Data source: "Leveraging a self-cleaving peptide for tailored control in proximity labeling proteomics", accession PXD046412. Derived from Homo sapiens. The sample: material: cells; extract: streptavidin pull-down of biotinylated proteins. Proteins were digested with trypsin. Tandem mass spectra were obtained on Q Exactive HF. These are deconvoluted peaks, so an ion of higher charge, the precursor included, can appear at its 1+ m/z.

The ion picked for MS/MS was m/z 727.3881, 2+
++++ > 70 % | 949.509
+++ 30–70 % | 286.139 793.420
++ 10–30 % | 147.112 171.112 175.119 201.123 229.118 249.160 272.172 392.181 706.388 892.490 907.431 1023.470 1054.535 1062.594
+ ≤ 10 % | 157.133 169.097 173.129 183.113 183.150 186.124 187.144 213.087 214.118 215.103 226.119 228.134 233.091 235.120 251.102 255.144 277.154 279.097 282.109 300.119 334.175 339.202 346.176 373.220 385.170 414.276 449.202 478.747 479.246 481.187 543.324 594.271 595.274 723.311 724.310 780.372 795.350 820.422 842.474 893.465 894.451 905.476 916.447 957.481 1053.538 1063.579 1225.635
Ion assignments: [(175.119, "y1"), (272.172, "y2"), (373.220, "y3"), (543.324, "y5"), (706.388, "y6"), (793.420, "y7"), (892.490, "y8"), (949.509, "y9"), (1062.594, "y10"), (229.118, "b2"), (392.181, "b3"), (255.144, "y2-NH3"), (201.123, "a2"), (171.112, "int. LG"), (233.091, "int. SY-H2O"), (249.160, "int. YL-CO"), (251.102, "int. SY"), (277.154, "int. YL"), (279.097, "int. DY"), (334.175, "int. YLG"), (449.202, "int. DYLG")]
Best hit: LDYLGVSYGLTPR 99%
Modifications: none
Calculated monoisotopic mass: 1452.7613 Da
Share of listed intensity explained: 55%
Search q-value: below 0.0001
Source protein: RNA cytidine acetyltransferase (NAT10, Q9H0A0)
Location: 706-718
Protein's organism: Homo sapiens
Observed mass: 1452.762 Da